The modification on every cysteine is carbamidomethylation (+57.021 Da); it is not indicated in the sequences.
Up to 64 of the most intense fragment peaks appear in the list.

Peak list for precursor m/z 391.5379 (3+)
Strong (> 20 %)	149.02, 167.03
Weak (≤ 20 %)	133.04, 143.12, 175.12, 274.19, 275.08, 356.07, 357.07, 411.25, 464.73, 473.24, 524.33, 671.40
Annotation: 175.12: y1; 274.19: y2; 411.25: y3; 524.33: y4; 671.40: y5; 473.24: y7²⁺; 464.73: y7-NH3²⁺; 133.04: imm. C(cam)
Proposed sequence: GGLCNFLHVR
Assignment confidence: very likely, 90%
Modifications: only the fixed ones
Elemental formula: C51H81N17O13S
Calculated mass: 1171.5920 Da
Precursor error: -0.2 ppm
Source protein: Rna-binding domain-containing protein (A0A0F7SKQ7)

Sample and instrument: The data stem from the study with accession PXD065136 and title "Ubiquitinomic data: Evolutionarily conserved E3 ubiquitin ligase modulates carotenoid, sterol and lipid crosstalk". Organism: Phaffia rhodozyma. Experimental condition: strain: CBS 6938; material: cells; time: 12 h culture; extract: K-ε-GG ubiquitin remnant peptide enrichment. Protein digestion was performed with trypsin. Run on Q Exactive HF-X, fragmented with HCD.